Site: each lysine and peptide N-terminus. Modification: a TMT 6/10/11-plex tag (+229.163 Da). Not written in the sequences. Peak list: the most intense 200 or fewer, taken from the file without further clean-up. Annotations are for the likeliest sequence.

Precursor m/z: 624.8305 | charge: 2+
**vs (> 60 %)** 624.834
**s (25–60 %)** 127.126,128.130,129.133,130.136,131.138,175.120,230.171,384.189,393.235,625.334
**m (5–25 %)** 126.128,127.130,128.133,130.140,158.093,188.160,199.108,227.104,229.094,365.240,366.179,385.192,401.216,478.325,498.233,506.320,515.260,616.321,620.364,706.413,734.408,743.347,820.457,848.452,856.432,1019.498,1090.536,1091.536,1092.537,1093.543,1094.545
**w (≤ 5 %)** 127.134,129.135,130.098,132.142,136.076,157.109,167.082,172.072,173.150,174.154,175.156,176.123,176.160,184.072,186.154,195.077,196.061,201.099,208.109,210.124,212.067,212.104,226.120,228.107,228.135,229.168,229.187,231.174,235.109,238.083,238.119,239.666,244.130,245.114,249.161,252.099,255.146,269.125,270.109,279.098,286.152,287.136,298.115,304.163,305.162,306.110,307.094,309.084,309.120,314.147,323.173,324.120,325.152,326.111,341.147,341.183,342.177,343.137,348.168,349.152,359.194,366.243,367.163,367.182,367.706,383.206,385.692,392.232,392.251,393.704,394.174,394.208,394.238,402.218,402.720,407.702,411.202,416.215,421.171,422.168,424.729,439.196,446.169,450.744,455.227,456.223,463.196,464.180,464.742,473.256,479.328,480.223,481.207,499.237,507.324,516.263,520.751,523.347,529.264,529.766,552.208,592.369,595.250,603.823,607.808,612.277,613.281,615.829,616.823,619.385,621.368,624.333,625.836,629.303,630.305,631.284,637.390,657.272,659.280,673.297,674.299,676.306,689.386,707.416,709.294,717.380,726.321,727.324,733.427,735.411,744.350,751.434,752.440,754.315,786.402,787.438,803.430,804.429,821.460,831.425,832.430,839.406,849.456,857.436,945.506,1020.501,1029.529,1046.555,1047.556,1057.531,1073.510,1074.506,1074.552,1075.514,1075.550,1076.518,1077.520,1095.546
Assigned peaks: y1 at 175.120 | y2 at 304.163 | y3 at 401.216 | y4 at 515.260 | y5 at 629.303 | y6 at 743.347 | y7 at 856.432 | b1 at 393.235 | b2 at 506.320 | b3 at 620.364 | b4 at 734.408 | b5 at 848.452 | b6 at 945.506 | b7 at 1074.552 | y1-H2O at 157.109 | y1-NH3 at 158.093 | y2-H2O at 286.152 | y2-NH3 at 287.136 | y3-H2O at 383.206 | y3-NH3 at 384.189 | y4-NH3 at 498.233 | y5-NH3 at 612.277 | y6-NH3 at 726.321 | y7-NH3 at 839.406 | b4-NH3 at 717.380 | b5-NH3 at 831.425 | b7-NH3 at 1057.531 | a1 at 365.240 | a2 at 478.325 | a3 at 592.369 | a4 at 706.413 | a5 at 820.457 | a7 at 1046.555 | parent-H2O(2+) at 615.829 | parent-NH3(2+) at 616.321 | parent(2+) at 624.834 | int PE-CO at 199.108 | int NN-CO at 201.099 | int NP at 212.104 | int PE at 227.104 | int IN at 228.135 | int NN at 229.094 | int NPE at 341.147 | int INN at 342.177 | int NNN at 343.137 | int INNN at 456.223 | Y immonium at 136.076 | cleaved tag at 230.171 | reporter ion at 126.128 | reporter ion at 127.126 | reporter ion at 127.130 | reporter ion at 127.134 | reporter ion at 128.130 | reporter ion at 128.133 | reporter ion at 129.133 | reporter ion at 129.135 | reporter ion at 130.136 | reporter ion at 130.140 | reporter ion at 131.138 | reporter ion 13C at 132.142 | y1 13C at 176.123 | int PE 13C at 228.107 | cleaved tag 13C at 231.174 | a1 13C at 366.243 | y3-NH3 13C at 385.192 | y3 13C at 402.218 | a2 13C at 479.328 | y4-NH3 13C at 499.237 | b2 13C at 507.324 | y4 13C at 516.263 | y5-NH3 13C at 613.281 | parent-NH3(2+) 13C at 616.823 | b3 13C at 621.368 | parent(2+) 13C at 625.334 | parent(2+) 13C2 at 625.836 | y5 13C at 630.305 | a4 13C at 707.416 | y6-NH3 13C at 727.324 | b4 13C at 735.411 | y6 13C at 744.350 | a5 13C at 821.460 | b5-NH3 13C at 832.430 | b5 13C at 849.456 | y7 13C at 857.436 | a7 13C at 1047.556 | b7 13C at 1075.550
Call: YINNNPER (confidence 0.99)
Monoisotopic mass: 1247.6461 Da | Bonds covered: 7 of 7 | Source protein: Bent, isoform F (bt, D1YSG0) | Position in protein: 4448-4455 | Species: Drosophila melanogaster | Observed mass: 1247.646 Da

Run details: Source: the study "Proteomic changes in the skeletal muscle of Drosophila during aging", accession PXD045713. Origin (species): Drosophila melanogaster. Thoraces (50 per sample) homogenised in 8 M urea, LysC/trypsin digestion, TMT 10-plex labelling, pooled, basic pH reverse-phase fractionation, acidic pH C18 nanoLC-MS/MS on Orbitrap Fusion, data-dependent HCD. Sample conditions: run type: fraction series; strain: w1118; material: thorax (skeletal muscle), male; mixed conditions: age 1 week and 8 weeks; fraction: 14. Enzyme used for proteolysis: trypsin. Instrument: Orbitrap Fusion, HCD.